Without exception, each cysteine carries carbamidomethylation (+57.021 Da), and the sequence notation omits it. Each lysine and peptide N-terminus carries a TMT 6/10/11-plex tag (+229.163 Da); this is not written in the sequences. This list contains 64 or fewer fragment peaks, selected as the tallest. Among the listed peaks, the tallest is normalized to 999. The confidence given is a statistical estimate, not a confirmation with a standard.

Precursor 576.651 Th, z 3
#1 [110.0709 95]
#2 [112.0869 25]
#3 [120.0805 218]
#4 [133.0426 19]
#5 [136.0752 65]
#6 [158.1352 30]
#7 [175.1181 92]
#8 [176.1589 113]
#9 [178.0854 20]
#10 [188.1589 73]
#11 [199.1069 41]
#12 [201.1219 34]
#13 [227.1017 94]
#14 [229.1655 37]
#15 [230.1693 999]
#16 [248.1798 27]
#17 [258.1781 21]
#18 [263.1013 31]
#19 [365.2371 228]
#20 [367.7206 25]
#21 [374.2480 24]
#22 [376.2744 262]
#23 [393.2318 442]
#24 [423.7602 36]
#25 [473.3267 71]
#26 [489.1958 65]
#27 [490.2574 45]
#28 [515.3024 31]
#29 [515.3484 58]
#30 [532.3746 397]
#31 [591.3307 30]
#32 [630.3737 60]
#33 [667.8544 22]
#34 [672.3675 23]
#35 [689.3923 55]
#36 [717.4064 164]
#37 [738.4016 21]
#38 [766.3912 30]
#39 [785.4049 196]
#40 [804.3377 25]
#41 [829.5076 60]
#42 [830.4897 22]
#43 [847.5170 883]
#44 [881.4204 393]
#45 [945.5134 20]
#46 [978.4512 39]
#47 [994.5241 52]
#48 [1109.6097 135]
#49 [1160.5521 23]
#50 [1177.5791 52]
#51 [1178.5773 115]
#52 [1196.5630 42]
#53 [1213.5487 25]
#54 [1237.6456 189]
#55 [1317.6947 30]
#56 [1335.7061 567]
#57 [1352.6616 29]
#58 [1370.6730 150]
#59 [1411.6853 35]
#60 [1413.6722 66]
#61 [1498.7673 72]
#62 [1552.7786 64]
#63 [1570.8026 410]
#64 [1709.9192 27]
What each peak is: 376.2744 [y1], 532.3746 [y2], 367.7206 [y4(2+)], 847.5170 [y5], 1109.6097 [y7], 1335.7061 [y9], 393.2318 [b1], 766.3912 [b4], 881.4204 [b5], 1196.5630 [b8], 1352.6616 [b9], 515.3484 [y2-NH3], 258.1781 [y2-NH3(2+)], 630.3737 [y3-NH3], 717.4064 [y4-NH3], 829.5076 [y5-H2O], 830.4897 [y5-NH3], 945.5134 [y6-NH3], 1317.6947 [y9-H2O], 365.2371 [a1], 591.3307 [a3], 738.4016 [a4], 199.1069 [internal PE-CO], 201.1219 [internal LS], 227.1017 [internal PE], 263.1013 [internal FD], 489.1958 [internal PEFD], 112.0869 [immonium R-NH3], 120.0805 [immonium F], 136.0752 [immonium Y], 230.1693 [cleaved tag]
Peptide matches:
1) YPEFDLSDRK [99%]
Modified residues: only the fixed ones | Chemical formula: C73[13C]8H124N16[15N]2O23 | Calculated monoisotopic mass: 1726.9296 Da | Cleavages seen: 7 of 9 | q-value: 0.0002 | Taxon: Nematostella vectensis | Observed mass: 1726.931 Da | Residues whose order the peaks leave open: P2-E3, S7-D8

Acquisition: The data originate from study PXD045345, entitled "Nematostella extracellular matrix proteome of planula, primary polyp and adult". Sample source (organism): Nematostella vectensis. Experimental condition: material: decellularized mesoglea (extracellular matrix). Peptides were produced with trypsin as the protease. MS used: Q Exactive.